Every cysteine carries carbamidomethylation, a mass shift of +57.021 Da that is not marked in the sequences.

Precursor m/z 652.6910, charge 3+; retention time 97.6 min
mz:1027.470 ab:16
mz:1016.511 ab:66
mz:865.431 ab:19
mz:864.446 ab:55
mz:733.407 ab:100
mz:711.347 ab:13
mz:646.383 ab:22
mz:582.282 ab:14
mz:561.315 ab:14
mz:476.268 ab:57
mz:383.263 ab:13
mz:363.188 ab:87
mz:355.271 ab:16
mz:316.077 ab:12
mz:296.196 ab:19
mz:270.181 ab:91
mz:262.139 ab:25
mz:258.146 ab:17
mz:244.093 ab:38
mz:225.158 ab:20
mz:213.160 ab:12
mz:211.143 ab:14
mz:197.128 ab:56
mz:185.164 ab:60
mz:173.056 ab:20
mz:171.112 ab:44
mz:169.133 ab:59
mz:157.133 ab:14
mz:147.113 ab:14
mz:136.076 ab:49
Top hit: IGVLPVVDGNQMSGIITDK
ID confidence: fairly confident, 90%
Theoretical neutral mass: 1955.0398 Da
Precursor mass error: +5.8 ppm
Bond coverage: 11 of 18
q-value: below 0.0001
Source protein: CBS domain-containing protein (IGS65_000445, A0AAX1K3D0)
Position in protein: 106-124
Peak assignments:
147.113 → y1
169.133 → int. PV-CO
171.112 → b2
173.056 → int. DG
185.164 → int. VL-CO
197.128 → int. PV
211.143 → int. LP
213.160 → int. VL
258.146 → int. SGI
262.139 → y2
270.181 → b3
296.196 → int. PVV
355.271 → a4
363.188 → y3
383.263 → b4
476.268 → y4
582.282 → y11^2
646.383 → y6
733.407 → y7
864.446 → y8

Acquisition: Material from Streptococcus mutans serotype C was analysed. Experimental condition: material: cytoplasmic membrane; medium: Terleckyj defined medium; genotype: srtA deletion. Proteolytic enzyme: trypsin. Instrument for these spectra: Q Exactive HF.